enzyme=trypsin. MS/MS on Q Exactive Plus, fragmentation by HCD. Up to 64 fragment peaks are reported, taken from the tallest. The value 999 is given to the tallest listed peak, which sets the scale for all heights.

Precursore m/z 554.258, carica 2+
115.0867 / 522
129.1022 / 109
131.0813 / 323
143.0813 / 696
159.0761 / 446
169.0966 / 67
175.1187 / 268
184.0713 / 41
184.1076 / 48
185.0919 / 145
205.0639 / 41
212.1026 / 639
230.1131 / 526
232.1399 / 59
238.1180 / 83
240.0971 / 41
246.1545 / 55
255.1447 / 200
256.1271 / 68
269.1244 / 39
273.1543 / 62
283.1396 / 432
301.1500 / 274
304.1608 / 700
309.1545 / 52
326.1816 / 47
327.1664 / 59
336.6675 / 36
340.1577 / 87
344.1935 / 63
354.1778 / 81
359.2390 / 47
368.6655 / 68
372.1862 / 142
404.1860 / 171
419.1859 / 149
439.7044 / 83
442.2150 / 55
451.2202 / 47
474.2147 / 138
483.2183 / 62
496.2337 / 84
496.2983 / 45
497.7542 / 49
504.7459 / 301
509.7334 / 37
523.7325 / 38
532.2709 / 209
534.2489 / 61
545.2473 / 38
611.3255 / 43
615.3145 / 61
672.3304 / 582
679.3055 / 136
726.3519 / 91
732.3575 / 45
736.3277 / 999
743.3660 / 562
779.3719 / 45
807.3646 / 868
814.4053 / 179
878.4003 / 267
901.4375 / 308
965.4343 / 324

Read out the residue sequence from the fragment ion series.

The precursor has m/z 554.258 and charge 2+, which gives a neutral mass of 1106.501 Da.

y ions in order from the C-terminus, measured from water plus a proton (19.018):
y1 175.1187: +156.1009 = R
y2 304.1608: +129.0421 = E
y3 419.1859: +115.0251 = D
y4 532.2709: +113.0850 = L/I
y5 679.3055: +147.0346 = M(+15.99)
y6 736.3277: +57.0222 = G
y7 807.3646: +71.0369 = A
y8 878.4003: +71.0357 = A
y9 965.4343: +87.0340 = S
Whole peptide (MH+) minus the last y ion: 142.07 = tentatively A + A

b series, reading in from the N-terminus, initial value a proton (1.007):
b2 143.0813: +142.0740 = tentatively A + A
b3 230.1131: +87.0318 = S
b4 301.1500: +71.0369 = A
b5 372.1862: +71.0362 = A

These singly charged ions give only part of the sequence: [142.0740 Da]SAAGM[Oxidation]LDER. Each L may be isoleucine.

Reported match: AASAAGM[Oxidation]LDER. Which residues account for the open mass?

142.0740 = AA (calculated 142.074)
The peptide's calculated mass is 1106.503 Da.

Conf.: confident
Marked peaks: 175.1187 is y1, 304.1608 is y2, 419.1859 is y3, 532.2709 is y4, 679.3055 is y5, 340.1577 is y5++, 736.3277 is y6, 368.6655 is y6++, 807.3646 is y7, 404.1860 is y7++, 878.4003 is y8, 439.7044 is y8++, 965.4343 is y9, 483.2183 is y9++, 143.0813 is b2, 230.1131 is b3, 301.1500 is b4, 372.1862 is b5, 672.3304 is y6-CH4SO, 336.6675 is y6-CH4SO++, 743.3660 is y7-CH4SO, 814.4053 is y8-CH4SO, 901.4375 is y9-CH4SO, 451.2202 is y9-CH4SO++, 474.2147 is y9-H2O++, 509.7334 is y10-H2O++, 212.1026 is b3-H2O, 283.1396 is b4-H2O, 354.1778 is b5-H2O, 115.0867 is a2, 273.1543 is a4, 344.1935 is a5, 545.2473 is precursor-H2O++, 131.0813 is internal-AS-CO, 159.0761 is internal-AS, 205.0639 is internal-GM[Oxidation]